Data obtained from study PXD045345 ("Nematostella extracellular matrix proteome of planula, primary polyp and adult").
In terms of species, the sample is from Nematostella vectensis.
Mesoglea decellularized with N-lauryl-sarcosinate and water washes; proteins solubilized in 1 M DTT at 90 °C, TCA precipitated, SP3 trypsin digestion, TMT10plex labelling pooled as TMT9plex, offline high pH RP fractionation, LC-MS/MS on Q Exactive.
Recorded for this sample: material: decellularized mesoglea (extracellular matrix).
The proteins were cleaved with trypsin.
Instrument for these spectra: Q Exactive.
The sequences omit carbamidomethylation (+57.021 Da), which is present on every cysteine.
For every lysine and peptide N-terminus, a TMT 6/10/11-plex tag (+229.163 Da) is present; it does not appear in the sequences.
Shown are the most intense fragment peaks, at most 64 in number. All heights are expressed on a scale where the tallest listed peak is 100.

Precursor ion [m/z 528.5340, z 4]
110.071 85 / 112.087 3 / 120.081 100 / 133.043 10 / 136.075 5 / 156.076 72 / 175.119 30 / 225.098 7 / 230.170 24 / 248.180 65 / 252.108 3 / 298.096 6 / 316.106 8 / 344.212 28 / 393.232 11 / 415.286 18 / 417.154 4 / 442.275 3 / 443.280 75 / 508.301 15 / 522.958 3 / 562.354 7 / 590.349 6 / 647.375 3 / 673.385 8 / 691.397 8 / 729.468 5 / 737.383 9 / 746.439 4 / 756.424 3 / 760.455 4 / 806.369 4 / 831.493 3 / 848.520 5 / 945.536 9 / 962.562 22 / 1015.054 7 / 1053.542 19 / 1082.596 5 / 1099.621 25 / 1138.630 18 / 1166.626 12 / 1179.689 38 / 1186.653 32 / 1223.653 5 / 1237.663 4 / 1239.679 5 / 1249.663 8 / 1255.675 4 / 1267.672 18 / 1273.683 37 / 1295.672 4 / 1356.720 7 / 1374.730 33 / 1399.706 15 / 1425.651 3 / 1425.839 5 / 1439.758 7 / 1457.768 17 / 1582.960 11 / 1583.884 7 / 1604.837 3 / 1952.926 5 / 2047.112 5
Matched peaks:
ion	m/z
y1 +R	175.119
y4 +PHV	508.301
y7 +ALR	848.520
y8 +N	962.562
y9 +H	1099.621
y10 +S	1186.653
y11 +S	1273.683
y12 +T	1374.730
b1 +N	344.212
b2 +V	443.280
b3 +F	590.349
b4 +M[Oxidation]	737.383
y3-H2O	393.232
y5-NH3	647.375
y6-NH3	760.455
y7-NH3	831.493
y8-NH3	945.536
y9-NH3	1082.596
y11-H2O	1255.675
y12-H2O	1356.720
y13-CH4SO	1457.768
y14-CH4SO	1604.837
b4-CH4SO	673.385
a2	415.286
a3	562.354
int(SH)	225.098
int(HN)	252.108
Imm-H	110.071
Imm-R-NH3	112.087
Imm-F	120.081
cleaved tag	230.170
Candidate: NVFM[Oxidation]TSSHNALRPHVR, probability 0.99
Elemental formula: C88[13C]4H148N29[15N]O25S | Theoretical neutral mass: 2110.1057 Da | Intensity explained: 62% | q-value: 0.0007 | Species: Nematostella vectensis | Precursor neutral mass: 2110.107 Da | Stretches of unproven order: A10-R12, P13-V15